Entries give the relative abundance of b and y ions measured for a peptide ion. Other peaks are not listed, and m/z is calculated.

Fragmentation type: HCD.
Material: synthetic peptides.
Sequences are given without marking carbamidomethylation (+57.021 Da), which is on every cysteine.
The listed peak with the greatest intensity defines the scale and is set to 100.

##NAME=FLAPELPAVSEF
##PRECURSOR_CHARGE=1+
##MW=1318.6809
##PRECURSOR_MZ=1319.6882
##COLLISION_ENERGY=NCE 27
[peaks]
  261.1598:3% (b2)
  332.1969:4% (b3)
  382.1609:2% (y3)
  429.2496:3% (b4)
  481.2293:3% (y4)
  558.2922:14% (b5)
  649.3192:100% (y6)
  671.3763:36% (b6)
  762.4033:16% (y7)
  768.4291:3% (b7)
  839.4662:8% (b8)
  938.5346:18% (b9)
  988.4986:35% (y9)
  1025.5667:4% (b10)
  1059.5356:10% (y10)
  1154.6093:2% (b11)

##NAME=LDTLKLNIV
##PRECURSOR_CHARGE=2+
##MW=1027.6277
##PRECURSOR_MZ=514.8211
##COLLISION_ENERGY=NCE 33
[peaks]
  118.0863:52% (y1)
  229.1183:63% (b2)
  231.1703:17% (y2)
  286.1761:2% (b5 2+)
  330.1660:27% (b3)
  443.2500:9% (b4)
  571.3450:24% (b5)
  586.3923:25% (y5)
  684.4291:31% (b6)
  699.4763:11% (y6)
  798.4720:100% (b7)
  800.5240:29% (y7)
  911.5560:20% (b8)
  915.5510:20% (y8)

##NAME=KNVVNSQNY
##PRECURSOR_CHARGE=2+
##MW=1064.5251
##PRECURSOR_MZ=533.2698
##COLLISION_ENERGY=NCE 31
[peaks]
  182.0812:100% (y1)
  243.1452:14% (b2)
  278.1661:4% (b5 2+)
  296.1241:73% (y2)
  321.6821:20% (b6 2+)
  342.2136:63% (b3)
  385.7114:4% (b7 2+)
  424.1827:6% (y3)
  441.2820:96% (b4)
  442.7329:16% (b8 2+)
  511.2147:4% (y4)
  555.3250:45% (b5)
  642.3569:22% (b6)
  724.3260:2% (y6)
  770.4155:51% (b7)
  884.4584:33% (b8)

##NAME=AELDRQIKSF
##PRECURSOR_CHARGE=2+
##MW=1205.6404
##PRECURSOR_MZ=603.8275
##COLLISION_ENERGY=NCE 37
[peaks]
  166.0863:55% (y1)
  201.0870:68% (b2)
  253.1183:53% (y2)
  314.1711:5% (b3)
  357.1825:4% (b6 2+)
  381.2133:26% (y3)
  389.7321:4% (y6 2+)
  429.1980:4% (b4)
  521.2880:46% (b9 2+)
  585.2991:48% (b5)
  713.3577:100% (b6)
  778.4570:14% (y6)
  826.4418:86% (b7)
  893.4839:20% (y7)
  954.5367:73% (b8)
  1006.5680:36% (y8)
  1135.6106:5% (y9)

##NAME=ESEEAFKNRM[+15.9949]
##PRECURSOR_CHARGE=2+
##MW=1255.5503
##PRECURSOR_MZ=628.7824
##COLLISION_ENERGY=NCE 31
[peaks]
  166.0532:100% (y1)
  217.0819:18% (b2)
  346.1245:15% (b3)
  391.7025:16% (y6 2+)
  436.1973:28% (y3)
  456.2238:30% (y7 2+)
  475.1671:15% (b4)
  520.7451:28% (y8 2+)
  546.2595:54% (b9 2+)
  564.2611:57% (y9 2+)
  711.3607:44% (y5)
  782.3978:37% (y6)
  911.4404:26% (y7)
  1091.5116:13% (b9)

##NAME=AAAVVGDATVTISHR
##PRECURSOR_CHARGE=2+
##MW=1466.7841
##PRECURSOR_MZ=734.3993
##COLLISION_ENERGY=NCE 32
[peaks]
  143.0815:13% (b2)
  175.1190:10% (y1)
  214.1186:63% (b3)
  312.1779:3% (y2)
  313.1870:56% (b4)
  399.2099:11% (y3)
  412.2554:5% (b5)
  469.2769:1% (b6)
  512.2939:5% (y4)
  528.7753:5% (y10 2+)
  578.3094:11% (y11 2+)
  613.3416:18% (y5)
  627.8437:4% (y12 2+)
  655.3409:2% (b8)
  663.3622:2% (y13 2+)
  712.4100:11% (y6)
  813.4577:19% (y7)
  884.4948:25% (y8)
  999.5218:18% (y9)
  1056.5432:100% (y10)
  1155.6117:71% (y11)
  1156.6208:31% (b13)
  1254.6801:6% (y12)
  1325.7172:2% (y13)

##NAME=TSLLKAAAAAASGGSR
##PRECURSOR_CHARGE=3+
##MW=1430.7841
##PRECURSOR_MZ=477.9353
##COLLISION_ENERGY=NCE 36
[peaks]
  175.1190:15% (y1)
  189.0870:14% (b2)
  232.1166:5% (y5 2+)
  262.1510:3% (y2)
  302.1711:6% (b3)
  319.1725:11% (y3)
  343.2158:1% (b7 2+)
  376.1939:53% (y4)
  414.2529:4% (b9 2+)
  415.2551:5% (b4)
  463.2259:100% (y5)
  485.2900:1% (b11 2+)
  509.2754:2% (y12 2+)
  534.2631:61% (y6)
  543.3501:2% (b5)
  605.3002:24% (y7)
  614.3872:9% (b6)
  676.3373:10% (y8)
  685.4243:11% (b7)
  747.3744:5% (y9)
  756.4614:17% (b8)
  818.4115:7% (y10)
  827.4985:21% (b9)
  889.4486:10% (y11)
  898.5356:6% (b10)

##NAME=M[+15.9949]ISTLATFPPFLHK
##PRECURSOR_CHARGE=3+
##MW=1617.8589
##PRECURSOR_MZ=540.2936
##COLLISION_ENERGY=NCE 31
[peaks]
  147.1128:7% (y1)
  261.1267:12% (b2)
  284.1717:14% (y2)
  321.1921:3% (y5 2+)
  348.1588:4% (b3)
  369.7185:49% (y6 2+)
  397.2558:5% (y3)
  443.2527:3% (y7 2+)
  449.2065:6% (b4)
  562.2905:8% (b5)
  633.3276:7% (b6)
  641.3770:46% (y5)
  734.3753:5% (b7)
  738.4297:100% (y6)
  885.4981:9% (y7)
  986.5458:6% (y8)
  1057.5829:4% (y9)